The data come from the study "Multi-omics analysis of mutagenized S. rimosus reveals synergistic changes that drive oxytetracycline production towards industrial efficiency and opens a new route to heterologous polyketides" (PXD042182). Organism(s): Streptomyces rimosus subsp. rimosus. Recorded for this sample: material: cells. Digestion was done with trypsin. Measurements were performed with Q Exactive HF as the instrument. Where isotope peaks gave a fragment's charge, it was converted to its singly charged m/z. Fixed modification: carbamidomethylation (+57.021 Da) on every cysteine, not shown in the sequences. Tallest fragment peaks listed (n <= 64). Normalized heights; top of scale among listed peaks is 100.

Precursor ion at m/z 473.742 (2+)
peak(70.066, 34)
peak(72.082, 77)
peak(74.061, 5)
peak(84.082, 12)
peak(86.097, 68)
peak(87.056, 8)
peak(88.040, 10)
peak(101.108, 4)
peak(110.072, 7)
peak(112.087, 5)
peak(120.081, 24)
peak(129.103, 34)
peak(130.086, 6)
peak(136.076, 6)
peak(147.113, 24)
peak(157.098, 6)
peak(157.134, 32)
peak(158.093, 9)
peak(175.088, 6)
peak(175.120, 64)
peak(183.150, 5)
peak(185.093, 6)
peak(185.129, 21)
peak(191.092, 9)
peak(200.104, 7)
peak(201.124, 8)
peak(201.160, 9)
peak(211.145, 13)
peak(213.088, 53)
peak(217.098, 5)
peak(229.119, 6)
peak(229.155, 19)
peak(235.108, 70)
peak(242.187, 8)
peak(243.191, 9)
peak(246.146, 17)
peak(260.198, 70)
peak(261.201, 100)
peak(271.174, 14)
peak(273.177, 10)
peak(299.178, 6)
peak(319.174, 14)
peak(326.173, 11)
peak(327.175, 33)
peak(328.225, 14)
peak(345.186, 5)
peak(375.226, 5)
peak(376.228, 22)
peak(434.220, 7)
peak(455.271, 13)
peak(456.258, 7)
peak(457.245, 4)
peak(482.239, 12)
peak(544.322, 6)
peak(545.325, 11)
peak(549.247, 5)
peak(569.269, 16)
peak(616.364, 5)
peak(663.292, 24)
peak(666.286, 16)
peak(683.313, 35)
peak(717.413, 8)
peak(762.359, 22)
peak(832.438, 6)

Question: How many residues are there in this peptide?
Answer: The peptide is 8 residues long.

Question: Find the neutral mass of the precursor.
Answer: That works out to 945.469 Da: (m/z − 1.00728) × 2.

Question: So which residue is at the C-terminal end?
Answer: Arginine, R.

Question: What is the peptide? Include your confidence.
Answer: ALVNDQMR (secure, 99%)

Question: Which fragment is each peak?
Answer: 72.082: Imm-V | 86.097: Imm-L/I | 87.056: Imm-N | 88.040: Imm-D | 112.087: Imm-R-NH3 | 157.134: a2 | 158.093: y1-NH3 | 175.120: y1 | 185.129: b2 | 434.220: y3 | 549.247: y4 | 663.292: y5 | 762.359: y6

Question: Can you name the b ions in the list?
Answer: b2.

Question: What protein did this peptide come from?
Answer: Short-chain type dehydrogenase/reductase (SRIMR7_34710, A0ABY3ZAJ3), residues 203 to 210.

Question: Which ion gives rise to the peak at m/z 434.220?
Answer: That's y3 at m/z 434.220, in other words the last 3 residues (QMR), charge 1+.

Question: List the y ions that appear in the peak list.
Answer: y1, y3, y4, y5 and y6.